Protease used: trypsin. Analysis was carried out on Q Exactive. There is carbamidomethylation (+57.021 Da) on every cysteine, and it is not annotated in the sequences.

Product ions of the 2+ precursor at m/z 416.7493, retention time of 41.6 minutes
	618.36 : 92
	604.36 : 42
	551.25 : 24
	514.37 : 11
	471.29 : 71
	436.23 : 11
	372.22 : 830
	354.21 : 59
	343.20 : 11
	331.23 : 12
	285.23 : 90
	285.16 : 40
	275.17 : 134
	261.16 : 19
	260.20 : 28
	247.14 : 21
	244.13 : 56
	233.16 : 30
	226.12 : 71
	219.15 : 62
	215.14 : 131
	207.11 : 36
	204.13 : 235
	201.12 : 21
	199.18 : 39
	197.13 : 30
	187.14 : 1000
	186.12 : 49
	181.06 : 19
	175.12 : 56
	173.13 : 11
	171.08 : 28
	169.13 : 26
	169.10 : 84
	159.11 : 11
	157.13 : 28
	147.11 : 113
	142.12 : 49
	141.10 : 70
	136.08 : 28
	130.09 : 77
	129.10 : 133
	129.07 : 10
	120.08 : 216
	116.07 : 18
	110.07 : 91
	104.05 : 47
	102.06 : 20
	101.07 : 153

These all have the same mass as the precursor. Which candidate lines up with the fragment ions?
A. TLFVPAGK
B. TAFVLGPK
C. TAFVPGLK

Answer: A
Matched ions (b and y): 7 for A, 1 for B and 2 for C.

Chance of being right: 99%
Interpreted peaks: 147.11 -> y1; 204.13 -> y2; 275.17 -> y3; 372.22 -> y4; 471.29 -> y5; 618.36 -> y6; 215.14 -> b2; 129.10 -> y1-H2O; 130.09 -> y1-NH3; 186.12 -> y2-H2O; 354.21 -> y4-H2O; 197.13 -> b2-H2O; 187.14 -> a2; 129.07 -> internal-AG; 141.10 -> internal-PA-CO; 169.10 -> internal-PA; 219.15 -> internal-FV-CO; 226.12 -> internal-PAG; 233.16 -> internal-LF-CO; 247.14 -> internal-FV; 261.16 -> internal-LF; 120.08 -> Imm-F